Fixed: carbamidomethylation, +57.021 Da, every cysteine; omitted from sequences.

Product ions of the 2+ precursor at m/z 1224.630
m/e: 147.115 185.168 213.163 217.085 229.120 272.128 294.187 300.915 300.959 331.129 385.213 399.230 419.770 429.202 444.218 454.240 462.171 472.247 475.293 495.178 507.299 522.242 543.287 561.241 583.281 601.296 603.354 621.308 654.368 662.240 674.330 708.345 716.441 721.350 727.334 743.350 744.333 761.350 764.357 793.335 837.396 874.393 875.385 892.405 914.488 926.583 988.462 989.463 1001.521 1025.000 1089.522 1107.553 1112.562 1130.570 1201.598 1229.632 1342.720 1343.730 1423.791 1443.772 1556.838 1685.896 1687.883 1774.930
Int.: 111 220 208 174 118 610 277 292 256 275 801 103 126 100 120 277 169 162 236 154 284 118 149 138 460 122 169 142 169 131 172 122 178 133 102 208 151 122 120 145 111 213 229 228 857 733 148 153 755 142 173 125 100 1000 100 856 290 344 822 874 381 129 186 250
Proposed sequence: VISENMSMITLVESPYFNVFK (confidence 0.99)
Modified residues: none | Formula: C112H174N24O33S2 | Intensity explained: 60% | Cleavages seen: 15 of 20 | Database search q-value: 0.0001 | Protein: Mannose-6-phosphate isomerase (manA, A0A1D2LZA3) | Location: 231-251 | Protein's organism: Brochothrix thermosphacta | Observed mass: 2447.245 Da
Labelled peaks: y1 at 147.115; a2 at 185.168; b2 at 213.163; internal SE at 217.085; internal VE at 229.120; y2 at 294.187; internal SEN at 331.129; internal ISEN at 444.218; internal SENM at 462.171; y4 at 507.299; internal PYFN at 522.242; b5 at 543.287; internal PYFNV at 621.308; y5 at 654.368; b6 at 674.330; b7-H2O at 743.350; b7-NH3 at 744.333; b7 at 761.350; b8-H2O at 874.393; b8-NH3 at 875.385; b8 at 892.405; y7 at 914.488; b9-NH3 at 988.462; b9-NH3 iso1 at 989.463; y8 at 1001.521; b10-NH3 at 1089.522; y9-H2O at 1112.562; y9 at 1130.570; b11-H2O at 1201.598; y10 at 1229.632; y11 at 1342.720; y11 iso1 at 1343.730; y12 at 1443.772; y13 at 1556.838; y14 at 1687.883; y15 at 1774.930

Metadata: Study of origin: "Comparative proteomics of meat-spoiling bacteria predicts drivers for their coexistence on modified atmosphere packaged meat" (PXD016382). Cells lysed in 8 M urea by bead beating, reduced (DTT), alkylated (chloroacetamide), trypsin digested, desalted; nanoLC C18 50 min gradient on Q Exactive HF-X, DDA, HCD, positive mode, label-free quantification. Recorded for this sample: material: bacterial cells; medium: meat simulation medium; time: exponential growth phase. The protease here was trypsin. The spectra come from Q Exactive HF-X, and fragmentation was by HCD.